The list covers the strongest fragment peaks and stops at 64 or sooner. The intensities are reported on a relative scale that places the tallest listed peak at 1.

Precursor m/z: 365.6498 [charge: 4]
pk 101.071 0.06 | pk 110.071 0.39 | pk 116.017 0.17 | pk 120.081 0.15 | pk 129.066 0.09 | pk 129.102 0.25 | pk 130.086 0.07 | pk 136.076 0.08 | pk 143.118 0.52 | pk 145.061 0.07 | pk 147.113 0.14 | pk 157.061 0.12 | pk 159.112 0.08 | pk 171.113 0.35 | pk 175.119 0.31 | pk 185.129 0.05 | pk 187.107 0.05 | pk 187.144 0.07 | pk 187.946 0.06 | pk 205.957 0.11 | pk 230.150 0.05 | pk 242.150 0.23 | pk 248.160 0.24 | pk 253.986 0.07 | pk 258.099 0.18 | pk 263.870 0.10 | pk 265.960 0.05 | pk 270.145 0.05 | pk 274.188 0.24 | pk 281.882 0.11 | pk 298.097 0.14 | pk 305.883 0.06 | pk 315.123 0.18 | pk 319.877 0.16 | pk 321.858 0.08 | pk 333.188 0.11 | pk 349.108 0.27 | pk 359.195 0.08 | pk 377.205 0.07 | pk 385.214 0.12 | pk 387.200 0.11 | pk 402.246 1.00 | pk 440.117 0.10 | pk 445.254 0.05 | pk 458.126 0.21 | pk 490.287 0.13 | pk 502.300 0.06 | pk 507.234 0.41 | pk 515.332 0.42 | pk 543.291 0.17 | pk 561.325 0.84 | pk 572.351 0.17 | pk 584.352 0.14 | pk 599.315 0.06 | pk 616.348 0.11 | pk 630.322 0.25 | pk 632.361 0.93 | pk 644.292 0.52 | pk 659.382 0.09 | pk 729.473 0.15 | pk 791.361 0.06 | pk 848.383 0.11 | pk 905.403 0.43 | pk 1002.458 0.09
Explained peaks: {"y1": 175.119, "y3": 333.188, "y4": 507.234, "y5": 644.292, "y6": 791.361, "y7": 848.383, "y8": 905.403, "y9": 1002.458, "b2": 298.097, "b3": 458.126, "b3-H2O": 440.117, "imm(H)": 110.071, "imm(F)": 120.081}
Peptide: HC[+57.0215]C[+57.0215]PGGFHC[+71.0371]SAR (prob. 90%)
Calculated monoisotopic mass: 1458.5703 Da
Error: -0.2 ppm
Protein: Progranulin (Grn, P28798)
Location: 553-564
Protein's organism: Mus musculus
Precursor neutral mass: 1458.570 Da
Residues the ladder does not order: H1-C2, S10-A11

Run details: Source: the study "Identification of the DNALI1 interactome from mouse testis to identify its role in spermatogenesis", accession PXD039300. Species: Mus musculus. The sample: material: testis; genotype: wild type; treatment: anti-DNALI1 immunoprecipitation; extract: anti-DNALI1 immunoprecipitate; method: Orbitrap Fusion HCD DDA. The enzyme used for digestion was trypsin. Note that fragments of known charge are reported as if singly charged.